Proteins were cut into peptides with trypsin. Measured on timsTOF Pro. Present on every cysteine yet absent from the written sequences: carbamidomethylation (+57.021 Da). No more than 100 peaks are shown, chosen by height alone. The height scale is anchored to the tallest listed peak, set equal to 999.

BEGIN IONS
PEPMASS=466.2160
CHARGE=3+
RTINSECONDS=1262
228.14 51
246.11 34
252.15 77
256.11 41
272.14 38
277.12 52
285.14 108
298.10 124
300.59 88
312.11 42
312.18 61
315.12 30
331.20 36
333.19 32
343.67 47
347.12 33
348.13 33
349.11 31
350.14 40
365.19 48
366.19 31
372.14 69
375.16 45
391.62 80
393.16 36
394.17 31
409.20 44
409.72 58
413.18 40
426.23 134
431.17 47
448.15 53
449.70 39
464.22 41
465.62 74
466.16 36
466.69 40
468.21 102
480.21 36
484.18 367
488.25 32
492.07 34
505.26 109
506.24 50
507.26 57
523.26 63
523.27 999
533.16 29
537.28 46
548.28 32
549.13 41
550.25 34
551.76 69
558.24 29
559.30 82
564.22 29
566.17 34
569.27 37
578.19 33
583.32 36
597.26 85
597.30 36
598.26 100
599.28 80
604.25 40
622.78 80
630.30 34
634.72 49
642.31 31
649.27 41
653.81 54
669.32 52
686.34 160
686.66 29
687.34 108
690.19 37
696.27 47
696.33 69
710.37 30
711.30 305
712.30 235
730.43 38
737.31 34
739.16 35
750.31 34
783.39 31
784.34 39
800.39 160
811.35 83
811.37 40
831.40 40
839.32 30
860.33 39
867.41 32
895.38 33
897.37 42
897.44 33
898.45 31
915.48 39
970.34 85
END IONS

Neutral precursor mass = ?
Neutral mass: 1395.626 Da; formula: (m/z − 1.00728) × 3.

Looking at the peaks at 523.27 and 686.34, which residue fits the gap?
The separation is 163.07, consistent with tyrosine (Y) at residue mass 163.06.

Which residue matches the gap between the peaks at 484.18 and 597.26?
The gap comes to 113.08. The residue that fits is leucine or isoleucine (L/I), residue mass 113.08.

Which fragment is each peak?
312.18 -> y2, 426.23 -> y3, 523.27 -> y4, 686.34 -> y5, 343.67 -> y5++, 800.39 -> y6, 630.30 -> y9++, 298.10 -> b2, 484.18 -> b3, 597.26 -> b4, 711.30 -> b5, 409.20 -> y3-NH3, 505.26 -> y4-H2O, 506.24 -> y4-NH3, 669.32 -> y5-NH3, 569.27 -> a4, 687.34 -> y5 isotope, 712.30 -> b5 isotope

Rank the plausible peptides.
HCWLNYPNHR
Match confidence: firm